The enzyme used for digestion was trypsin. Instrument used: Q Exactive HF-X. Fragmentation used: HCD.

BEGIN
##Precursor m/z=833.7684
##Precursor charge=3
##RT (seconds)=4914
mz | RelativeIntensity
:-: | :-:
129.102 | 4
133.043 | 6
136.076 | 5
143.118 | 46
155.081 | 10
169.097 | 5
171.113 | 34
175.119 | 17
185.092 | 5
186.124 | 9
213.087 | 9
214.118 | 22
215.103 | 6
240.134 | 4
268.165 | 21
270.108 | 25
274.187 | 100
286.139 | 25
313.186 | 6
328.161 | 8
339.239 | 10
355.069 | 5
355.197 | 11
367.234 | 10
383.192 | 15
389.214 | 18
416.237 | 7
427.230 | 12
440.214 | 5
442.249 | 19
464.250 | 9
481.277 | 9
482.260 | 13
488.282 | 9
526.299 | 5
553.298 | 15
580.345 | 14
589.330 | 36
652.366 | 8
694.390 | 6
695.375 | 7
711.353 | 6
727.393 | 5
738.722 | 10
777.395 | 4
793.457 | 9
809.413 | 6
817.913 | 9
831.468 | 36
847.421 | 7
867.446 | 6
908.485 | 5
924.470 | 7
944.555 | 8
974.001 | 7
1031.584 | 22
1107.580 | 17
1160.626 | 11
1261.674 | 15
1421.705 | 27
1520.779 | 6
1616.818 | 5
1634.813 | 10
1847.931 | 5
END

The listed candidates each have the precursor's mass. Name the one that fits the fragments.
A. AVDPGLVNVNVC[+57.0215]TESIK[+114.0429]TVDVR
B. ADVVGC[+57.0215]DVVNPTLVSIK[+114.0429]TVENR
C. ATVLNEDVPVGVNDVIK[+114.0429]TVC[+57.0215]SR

Candidate A: AVDPGLVNVNVC[+57.0215]TESIK[+114.0429]TVDVR.

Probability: 99%
Fragment ions: y1 175.119, y2 274.187, y3 389.214, y4 488.282, y5 589.330, y6 831.468, y6²⁺ 416.237, y7 944.555, y8 1031.584, y9 1160.626, y10 1261.674, y11 1421.705, y11²⁺ 711.353, y12 1520.779, y13 1634.813, y13²⁺ 817.913, y14²⁺ 867.446, y15 1847.931, y15²⁺ 924.470, y16²⁺ 974.001, y19²⁺ 1107.580, y19³⁺ 738.722, b2 171.113, b3 286.139, b4 383.192, b5 440.214, b6 553.298, b7 652.366, y13-H2O 1616.818, a2 143.118, a4 355.197, int. PG 155.081, int. DP-CO 185.092, int. VN-CO 186.124, int. DP 213.087, int. VN 214.118, int. VD 215.103, int. PGL 268.165, int. DPG 270.108, int. VNV 313.186, int. NVN 328.161, int. PGLV 367.234, int. VNVN 427.230, int. PGLVN 481.277, int. PGLVNV 580.345, immonium C(cam) 133.043